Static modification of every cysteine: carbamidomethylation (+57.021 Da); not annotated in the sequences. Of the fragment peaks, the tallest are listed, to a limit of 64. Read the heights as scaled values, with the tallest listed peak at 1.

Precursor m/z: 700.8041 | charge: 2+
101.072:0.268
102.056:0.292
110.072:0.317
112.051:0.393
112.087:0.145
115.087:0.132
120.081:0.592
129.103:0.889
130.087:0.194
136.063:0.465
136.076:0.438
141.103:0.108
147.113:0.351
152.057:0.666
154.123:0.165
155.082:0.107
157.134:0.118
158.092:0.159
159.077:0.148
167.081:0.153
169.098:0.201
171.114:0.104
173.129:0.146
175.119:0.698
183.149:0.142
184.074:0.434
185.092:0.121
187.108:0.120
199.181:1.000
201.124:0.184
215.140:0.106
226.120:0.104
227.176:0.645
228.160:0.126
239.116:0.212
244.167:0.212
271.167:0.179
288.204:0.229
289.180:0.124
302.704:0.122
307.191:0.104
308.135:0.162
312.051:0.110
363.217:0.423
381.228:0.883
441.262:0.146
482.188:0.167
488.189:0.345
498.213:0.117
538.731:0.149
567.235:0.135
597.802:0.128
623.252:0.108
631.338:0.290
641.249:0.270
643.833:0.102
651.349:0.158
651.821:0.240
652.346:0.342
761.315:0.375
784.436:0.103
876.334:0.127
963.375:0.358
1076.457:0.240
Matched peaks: y1 = 175.12, y3 = 498.21, b2 = 227.18, y1-NH3 = 158.09, y4-H3PO4 = 567.24, y6-H3PO4 = 761.32, y7-H3PO4 = 876.33, y8-H3PO4 = 963.38, y8-H3PO4(2+) = 482.19, y9-H3PO4 = 1076.46, y9-H3PO4(2+) = 538.73, a2 = 199.18, parent-H3PO4(2+) = 651.82, imm. H = 110.07, imm. R-NH3 = 112.09, imm. Y = 136.08
Best candidate: LLLSDGHS(ph)CYR [99%]
Chemical formula: C56H90N17O21PS; Calculated mass: 1399.5956 Da; Error: -1.4 ppm; Intensity explained: 31%; Bond coverage: 3 of 10; Measured neutral mass: 1399.594 Da; Order not fixed by the main ion series: L3-S8, C9-Y10

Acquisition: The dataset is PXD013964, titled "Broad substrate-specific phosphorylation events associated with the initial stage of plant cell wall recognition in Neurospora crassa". This one is from Neurospora crassa. Sample details: strain: FGSC 2489; genotype: wild type; medium: Vogel's salts, pre-grown on 2% sucrose; treatment: D-xylose; dose: 2 mM; time: 2 minute; extract: IMAC phosphopeptide enrichment. Run on Q Exactive.